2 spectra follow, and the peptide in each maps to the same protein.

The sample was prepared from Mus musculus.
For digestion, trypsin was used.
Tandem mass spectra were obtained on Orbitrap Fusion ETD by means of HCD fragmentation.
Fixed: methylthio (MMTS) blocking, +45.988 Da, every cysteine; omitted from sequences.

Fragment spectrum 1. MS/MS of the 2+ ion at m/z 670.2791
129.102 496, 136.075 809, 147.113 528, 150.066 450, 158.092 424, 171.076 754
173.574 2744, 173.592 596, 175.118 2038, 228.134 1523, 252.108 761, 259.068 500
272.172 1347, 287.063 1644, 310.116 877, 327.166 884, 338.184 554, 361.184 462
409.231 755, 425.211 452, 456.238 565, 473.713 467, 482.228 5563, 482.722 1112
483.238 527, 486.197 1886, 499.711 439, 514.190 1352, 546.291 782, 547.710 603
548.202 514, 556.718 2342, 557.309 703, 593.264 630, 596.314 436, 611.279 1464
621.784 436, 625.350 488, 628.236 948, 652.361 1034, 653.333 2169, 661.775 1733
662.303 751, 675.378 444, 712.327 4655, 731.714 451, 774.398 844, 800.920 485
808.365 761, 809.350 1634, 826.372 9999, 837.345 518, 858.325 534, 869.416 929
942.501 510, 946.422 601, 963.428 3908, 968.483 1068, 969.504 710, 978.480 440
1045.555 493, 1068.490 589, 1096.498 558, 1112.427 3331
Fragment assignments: 175.118 (y1); 338.184 (y2); 425.211 (y3); 611.279 (y5); 712.327 (y6); 826.372 (y7); 963.428 (y8); 1112.427 (y9); 556.718 (y9(2+)); 228.134 (b3); 514.190 (b5); 628.236 (b6); 858.325 (b8); 158.092 (y1-17); 593.264 (y5-18); 808.365 (y7-18); 809.350 (y7-17); 547.710 (y9-18(2+)); 548.202 (y9-17(2+)); 486.197 (a5); 252.108 (int. HN); 259.068 (int. CH-28); 287.063 (int. CH); 136.075 (immonium Y)
Shortlist:
1. GGICHNTEGSYR (0.99)

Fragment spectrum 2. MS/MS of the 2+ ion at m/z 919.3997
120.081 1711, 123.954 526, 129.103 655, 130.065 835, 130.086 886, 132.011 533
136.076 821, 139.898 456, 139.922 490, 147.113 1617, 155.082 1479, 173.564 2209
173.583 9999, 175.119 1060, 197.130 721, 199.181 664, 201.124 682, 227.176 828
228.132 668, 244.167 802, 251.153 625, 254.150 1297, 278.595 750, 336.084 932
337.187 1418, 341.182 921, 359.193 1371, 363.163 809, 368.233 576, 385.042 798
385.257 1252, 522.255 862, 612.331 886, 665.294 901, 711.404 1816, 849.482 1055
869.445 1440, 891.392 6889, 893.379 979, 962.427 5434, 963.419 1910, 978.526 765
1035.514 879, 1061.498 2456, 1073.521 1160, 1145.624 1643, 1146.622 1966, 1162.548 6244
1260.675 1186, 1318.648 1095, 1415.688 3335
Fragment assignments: 175.119 (y1); 385.257 (y3); 665.294 (y5); 891.392 (y7); 962.427 (y8); 1061.498 (y9); 1162.548 (y10); 1415.688 (y13); 336.084 (b2); 368.233 (y3-17); 254.150 (int. PGV); 341.182 (int. SPGV)
Shortlist:
1. CWSPGVTVAPEMCPIR (0.99)

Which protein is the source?
Fibrillin-1 (Fbn1, Q61554).